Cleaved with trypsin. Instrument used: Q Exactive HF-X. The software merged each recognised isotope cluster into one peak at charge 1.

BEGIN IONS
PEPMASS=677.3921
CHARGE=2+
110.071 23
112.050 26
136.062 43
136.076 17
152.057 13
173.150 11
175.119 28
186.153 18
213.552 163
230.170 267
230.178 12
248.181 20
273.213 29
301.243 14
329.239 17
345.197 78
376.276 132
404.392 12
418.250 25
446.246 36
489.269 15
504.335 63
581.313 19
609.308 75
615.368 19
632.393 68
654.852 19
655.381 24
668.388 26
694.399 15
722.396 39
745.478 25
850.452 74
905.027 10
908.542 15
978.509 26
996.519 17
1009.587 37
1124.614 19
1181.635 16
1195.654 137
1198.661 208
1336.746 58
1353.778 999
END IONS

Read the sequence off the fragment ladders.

For precursor m/z 677.3921 and charge 2+: neutral mass 1352.770 Da.

y series | from C-terminus | start H2O + H+ (19.018):
y1 376.276: +357.258 = K(+229.16)
y2 504.335: +128.059 = Q
y3 632.393: +128.058 = Q
y4 745.478: +113.085 = L/I
y5 908.542: +163.064 = Y
y6 1009.587: +101.045 = T
Whole peptide (MH+) minus the last y ion: 344.19 = D with the terminal +229.16

Here is the b series, read from the N-terminus and starting from a proton (1.007):
b1 345.197: +344.190 = D with the terminal +229.16
b2 446.246: +101.049 = T
b3 609.308: +163.062 = Y
b4 722.396: +113.088 = L/I
b5 850.452: +128.056 = Q
b6 978.509: +128.057 = Q
Remaining mass between the last b ion and MH+ - H2O: 357.26 = K(+229.16)

Matched to (+229.16)-DTYLQQK(+229.16), 1352.771 Da calc. Telling L from I takes more than these masses.

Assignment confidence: 99%
Fragment ions: {"136.076": "immonium Y", "230.170": "cleaved tag", "345.197": "b1", "376.276": "y1", "418.250": "a2", "446.246": "b2", "504.335": "y2", "581.313": "a3", "609.308": "b3", "615.368": "y3-NH3", "632.393": "y3", "668.388": "precursor-H2O^2", "694.399": "a4", "722.396": "b4", "745.478": "y4", "850.452": "b5", "908.542": "y5", "978.509": "b6", "1009.587": "y6", "1353.778": "precursor"}